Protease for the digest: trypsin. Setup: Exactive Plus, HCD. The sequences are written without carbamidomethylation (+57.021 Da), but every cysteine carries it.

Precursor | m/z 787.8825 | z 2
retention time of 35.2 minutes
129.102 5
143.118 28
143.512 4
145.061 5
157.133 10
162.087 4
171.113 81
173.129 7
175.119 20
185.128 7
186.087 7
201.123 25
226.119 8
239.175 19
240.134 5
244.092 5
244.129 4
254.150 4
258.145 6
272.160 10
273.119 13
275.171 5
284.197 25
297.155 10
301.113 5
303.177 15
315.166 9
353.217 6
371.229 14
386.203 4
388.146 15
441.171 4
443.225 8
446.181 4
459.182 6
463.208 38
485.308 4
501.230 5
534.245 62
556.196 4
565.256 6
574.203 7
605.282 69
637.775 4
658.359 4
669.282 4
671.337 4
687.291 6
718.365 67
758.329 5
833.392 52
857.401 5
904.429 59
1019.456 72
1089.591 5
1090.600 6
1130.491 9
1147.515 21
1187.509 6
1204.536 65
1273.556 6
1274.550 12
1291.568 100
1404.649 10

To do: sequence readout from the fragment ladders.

The precursor's neutral mass is 1573.750 Da, given m/z 787.8825 and charge 2+.

Series: y; read from: C-terminus; start: water plus a proton (19.018):
y1 175.119: +156.101 = R
y2 303.177: +128.058 = Q
y3 463.208: +160.031 = C(+57.02)
y4 534.245: +71.037 = A
y5 605.282: +71.037 = A
y6 718.365: +113.083 = L/I
y7 833.392: +115.027 = D
y8 904.429: +71.037 = A
y9 1019.456: +115.027 = D
y10 1147.515: +128.059 = Q
y11 1204.536: +57.021 = G
y12 1291.568: +87.032 = S
y13 1404.649: +113.081 = L/I
Last y ion to MH+: 170.11 = possibly A + V, or G + L/I

b series, read from the N-terminus, beginning at a proton (1.007):
b2 171.113: +170.106 = possibly A + V, or G + L/I
b3 284.197: +113.084 = L/I
b4 371.229: +87.032 = S
b? 671.337: +300.108 = possibly H + Y, or N + W
b? 857.401: +186.064 = possibly W, or A + D, or E + G

Sequence with mass gaps: {170.106}LSGQDADLAACQR. Any L could be I.

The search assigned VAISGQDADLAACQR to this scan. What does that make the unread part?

170.106: VA, 170.106 by calculation
Its calculated mass is 1573.752 Da, and the precursor gives 1573.750.

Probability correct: 99%
Peak identities: 1291.568 [y12]; 171.113 [b2]; 1019.456 [y9]; 605.282 [y5]; 718.365 [y6]; 1204.536 [y11]; 534.245 [y4]; 904.429 [y8]; 833.392 [y7]; 463.208 [y3]; 143.118 [a2]; 201.123 [int. IS]; 284.197 [b3]; 1147.515 [y10]; 175.119 [y1]; 388.146 [int. SGQD]; 303.177 [y2]; 371.229 [b4]; 273.119 [int. SGQ]; 1274.550 [y12-NH3]; 157.133 [int. AI-CO]; 272.160 [int. AIS]; 1404.649 [y13]; 1130.491 [y10-NH3]; 173.129 [int. IS-CO]; 186.087 [int. GQ]; 185.128 [int. AI]; 1187.509 [y11-NH3]; 258.145 [int. ISG]; 1273.556 [y12-H2O]; 565.256 [y10-H2O^2+]; 353.217 [b4-H2O]; 501.230 [y9-H2O^2+]; 301.113 [int. GQD]; 240.134 [int. ISG-H2O]; 145.061 [int. SG]; 244.092 [int. QD]; 857.401 [b9]; 446.181 [y3-NH3]; 386.203 [int. ISGQ]; 254.150 [int. AIS-H2O]; 671.337 [b7]; 637.775 [y12-NH3^2+]